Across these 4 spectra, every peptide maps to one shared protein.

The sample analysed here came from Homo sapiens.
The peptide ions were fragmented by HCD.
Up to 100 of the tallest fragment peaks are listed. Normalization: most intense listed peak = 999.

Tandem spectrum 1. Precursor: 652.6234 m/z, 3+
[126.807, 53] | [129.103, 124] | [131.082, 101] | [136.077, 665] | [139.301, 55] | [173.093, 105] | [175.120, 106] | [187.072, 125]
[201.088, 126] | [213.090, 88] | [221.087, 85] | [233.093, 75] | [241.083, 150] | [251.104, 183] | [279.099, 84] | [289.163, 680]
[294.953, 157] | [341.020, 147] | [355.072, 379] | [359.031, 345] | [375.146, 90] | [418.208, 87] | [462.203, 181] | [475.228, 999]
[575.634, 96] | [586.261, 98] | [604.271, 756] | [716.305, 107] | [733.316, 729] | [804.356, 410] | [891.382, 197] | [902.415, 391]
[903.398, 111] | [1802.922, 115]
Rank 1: KTEEGEIDYSAEEGENR
Confidence: 99%
Peak annotations: immonium Y (136.077), internal-AE-CO (173.093), y1 (175.120), internal-EG (187.072), internal-AE (201.088), internal-YS-H2O (233.093), internal-YS (251.104), internal-DY (279.099), y2 (289.163), y3 (418.208), y4 (475.228), y5-H2O (586.261), y5 (604.271), y6 (733.316), y7 (804.356), y8 (891.382), b8 (902.415)

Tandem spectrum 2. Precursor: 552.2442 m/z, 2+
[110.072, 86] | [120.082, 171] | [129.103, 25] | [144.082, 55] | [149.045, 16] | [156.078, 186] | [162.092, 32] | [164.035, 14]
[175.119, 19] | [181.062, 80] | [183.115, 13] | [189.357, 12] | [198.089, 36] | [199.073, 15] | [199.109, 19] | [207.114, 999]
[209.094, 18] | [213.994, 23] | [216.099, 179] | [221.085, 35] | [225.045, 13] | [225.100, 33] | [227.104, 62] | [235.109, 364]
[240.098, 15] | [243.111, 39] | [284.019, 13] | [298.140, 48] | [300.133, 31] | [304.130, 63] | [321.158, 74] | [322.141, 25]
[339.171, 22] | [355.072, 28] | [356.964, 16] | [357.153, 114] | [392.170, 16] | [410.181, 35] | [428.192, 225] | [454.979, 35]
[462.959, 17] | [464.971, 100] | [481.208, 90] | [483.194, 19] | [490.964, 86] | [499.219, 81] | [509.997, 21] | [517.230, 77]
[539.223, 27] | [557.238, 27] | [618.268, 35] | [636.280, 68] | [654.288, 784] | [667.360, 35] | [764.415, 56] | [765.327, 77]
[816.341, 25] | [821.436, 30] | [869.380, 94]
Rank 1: SFSQPEAGGSH
Confidence: 99%
Peak annotations: immonium H (110.072), immonium F (120.082), y1 (156.078), internal-SQ-H2O (198.089), internal-PE-CO (199.109), a2 (207.114), internal-PE-H2O (209.094), internal-SQ (216.099), y2-H2O (225.100), internal-PE (227.104), b2 (235.109), y2 (243.111), internal-PEA (298.140), y3 (300.133), b3-H2O (304.130), b3 (322.141), y4 (357.153), y5-H2O (410.181), y5 (428.192), internal-PEAGGS (499.219), y6-H2O (539.223), y6 (557.238), y7-H2O (636.280), y7 (654.288), y8-NH3 (765.327), y9 (869.380)

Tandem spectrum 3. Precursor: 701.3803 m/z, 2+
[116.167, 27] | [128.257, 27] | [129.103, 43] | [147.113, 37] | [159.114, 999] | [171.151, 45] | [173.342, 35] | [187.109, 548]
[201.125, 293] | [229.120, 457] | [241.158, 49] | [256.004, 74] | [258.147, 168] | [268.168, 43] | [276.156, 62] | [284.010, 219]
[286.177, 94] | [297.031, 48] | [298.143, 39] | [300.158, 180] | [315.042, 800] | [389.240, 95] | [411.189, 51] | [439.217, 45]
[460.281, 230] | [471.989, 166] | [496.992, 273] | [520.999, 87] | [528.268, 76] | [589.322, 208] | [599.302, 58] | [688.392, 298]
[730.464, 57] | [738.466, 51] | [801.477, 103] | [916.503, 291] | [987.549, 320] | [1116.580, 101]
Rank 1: SVVEADLVEALEK
Confidence: 99%
Peak annotations: y1-H2O (129.103), y1 (147.113), a2 (159.114), b2 (187.109), internal-VE-CO (201.125), internal-VE (229.120), y2-H2O (258.147), b3-H2O (268.168), y2 (276.156), b3 (286.177), internal-VEA (300.158), y3 (389.240), y4 (460.281), y5 (589.322), y6 (688.392), y7 (801.477), y8 (916.503), y9 (987.549), y10 (1116.580)

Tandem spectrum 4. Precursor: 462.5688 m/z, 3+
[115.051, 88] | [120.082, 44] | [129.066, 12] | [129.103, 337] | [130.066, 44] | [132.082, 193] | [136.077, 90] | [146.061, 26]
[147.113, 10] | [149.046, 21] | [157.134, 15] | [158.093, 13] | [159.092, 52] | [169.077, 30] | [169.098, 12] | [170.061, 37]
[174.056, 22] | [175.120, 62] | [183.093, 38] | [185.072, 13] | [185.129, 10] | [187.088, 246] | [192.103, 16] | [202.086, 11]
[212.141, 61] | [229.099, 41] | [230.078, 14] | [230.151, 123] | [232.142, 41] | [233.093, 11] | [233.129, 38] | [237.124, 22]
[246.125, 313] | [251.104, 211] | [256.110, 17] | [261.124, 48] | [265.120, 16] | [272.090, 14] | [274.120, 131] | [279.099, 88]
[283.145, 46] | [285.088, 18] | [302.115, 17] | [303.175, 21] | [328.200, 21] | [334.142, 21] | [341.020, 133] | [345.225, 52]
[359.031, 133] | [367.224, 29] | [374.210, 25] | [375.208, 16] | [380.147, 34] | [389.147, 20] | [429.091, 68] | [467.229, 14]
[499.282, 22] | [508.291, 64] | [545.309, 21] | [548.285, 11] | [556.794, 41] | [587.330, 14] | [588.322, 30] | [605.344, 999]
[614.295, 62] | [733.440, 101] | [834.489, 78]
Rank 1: SWDYTKPYLGR
Confidence: 99%
Peak annotations: immonium Y (136.077), y1-NH3 (158.093), immonium W (159.092), y1 (175.120), internal-TK-H2O (212.141), internal-TK (230.151), y2 (232.142), internal-PY-CO (233.129), internal-YT-CO (237.124), a2 (246.125), internal-DY-CO (251.104), b2-H2O (256.110), internal-PY (261.124), internal-YT (265.120), b2 (274.120), internal-DY (279.099), internal-WD (302.115), y5++ (303.175), y3-NH3 (328.200), y3 (345.225), y6++ (367.224), internal-PYL (374.210), internal-DYT (380.147), b3 (389.147), y8++ (499.282), y4 (508.291), y9-NH3++ (548.285), y9++ (556.794), y5-NH3 (588.322), y5 (605.344), y6 (733.440), y7 (834.489)

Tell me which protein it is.
Heterogeneous nuclear ribonucleoprotein L-like (HNRNPLL, Q8WVV9).

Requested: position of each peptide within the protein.
KTEEGEIDYSAEEGENR (26-42), SFSQPEAGGSH (59-69), SVVEADLVEALEK (86-98), SWDYTKPYLGR (256-266).

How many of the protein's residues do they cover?
The coverage comes to 52 of 542 residues, or 10%.